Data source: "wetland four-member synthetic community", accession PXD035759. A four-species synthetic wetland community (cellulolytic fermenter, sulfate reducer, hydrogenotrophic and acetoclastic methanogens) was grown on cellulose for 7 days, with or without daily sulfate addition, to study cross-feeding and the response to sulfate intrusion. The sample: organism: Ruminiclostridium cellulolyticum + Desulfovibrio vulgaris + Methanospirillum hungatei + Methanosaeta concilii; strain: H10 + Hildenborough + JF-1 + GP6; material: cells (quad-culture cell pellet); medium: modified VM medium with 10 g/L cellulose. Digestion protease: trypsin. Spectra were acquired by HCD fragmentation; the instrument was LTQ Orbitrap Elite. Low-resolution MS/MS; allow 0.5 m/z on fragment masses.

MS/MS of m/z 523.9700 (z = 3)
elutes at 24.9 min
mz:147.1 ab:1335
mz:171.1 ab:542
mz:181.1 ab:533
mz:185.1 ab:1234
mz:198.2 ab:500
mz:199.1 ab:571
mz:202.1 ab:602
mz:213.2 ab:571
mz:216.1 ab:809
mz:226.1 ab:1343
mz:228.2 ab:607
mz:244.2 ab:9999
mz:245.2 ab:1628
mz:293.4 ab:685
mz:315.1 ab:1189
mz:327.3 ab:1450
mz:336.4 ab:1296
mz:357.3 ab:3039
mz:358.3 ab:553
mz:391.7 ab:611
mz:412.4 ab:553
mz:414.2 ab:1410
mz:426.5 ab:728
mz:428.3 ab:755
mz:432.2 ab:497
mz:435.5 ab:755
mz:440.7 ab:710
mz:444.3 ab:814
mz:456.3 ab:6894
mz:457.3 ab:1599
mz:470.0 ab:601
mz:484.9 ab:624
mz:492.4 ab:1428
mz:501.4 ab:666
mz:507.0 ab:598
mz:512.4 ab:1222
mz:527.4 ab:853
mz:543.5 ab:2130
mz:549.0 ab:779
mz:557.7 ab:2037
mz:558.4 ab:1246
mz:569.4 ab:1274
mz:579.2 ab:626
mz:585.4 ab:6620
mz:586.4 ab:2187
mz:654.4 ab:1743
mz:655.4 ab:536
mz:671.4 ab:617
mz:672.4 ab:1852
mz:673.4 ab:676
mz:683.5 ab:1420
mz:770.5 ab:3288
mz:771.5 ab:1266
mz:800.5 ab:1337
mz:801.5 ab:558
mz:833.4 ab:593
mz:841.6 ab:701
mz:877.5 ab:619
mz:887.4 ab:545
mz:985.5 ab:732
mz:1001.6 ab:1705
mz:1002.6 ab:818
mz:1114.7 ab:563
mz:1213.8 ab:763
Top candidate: RVTVESQSNIVIPK, very strong
Modifications: none
Error: -0.3 ppm
Backbone bonds with an ion: 7 of 13
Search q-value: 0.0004
Protein: Division initiation protein (Ccel_0569, B8I726)
Residues: 207-220
Neutral mass: 1568.888 Da
Residues whose order the peaks leave open: R1-E5, I10-I12
Explained peaks:
m/z 147.1: y1
m/z 226.1: y2-H2O
m/z 228.2: a2
m/z 244.2: y2
m/z 293.4: b5^2
m/z 357.3: y3 or b3
m/z 391.7: b7-H2O^2
m/z 428.3: a4
m/z 444.3: b8^2
m/z 456.3: b4 or y4
m/z 492.4: b9-H2O^2
m/z 501.4: b9^2
m/z 557.7: y10^2 or b10^2
m/z 569.4: y5
m/z 585.4: b5
m/z 586.4: b5 isotope
m/z 654.4: b6-H2O
m/z 672.4: b6
m/z 673.4: b6 isotope
m/z 683.5: y6
m/z 770.5: y7
m/z 771.5: y7 isotope
m/z 800.5: b7
m/z 801.5: b7 isotope
m/z 887.4: b8
m/z 985.5: y9
m/z 1001.6: b9
m/z 1002.6: b9 isotope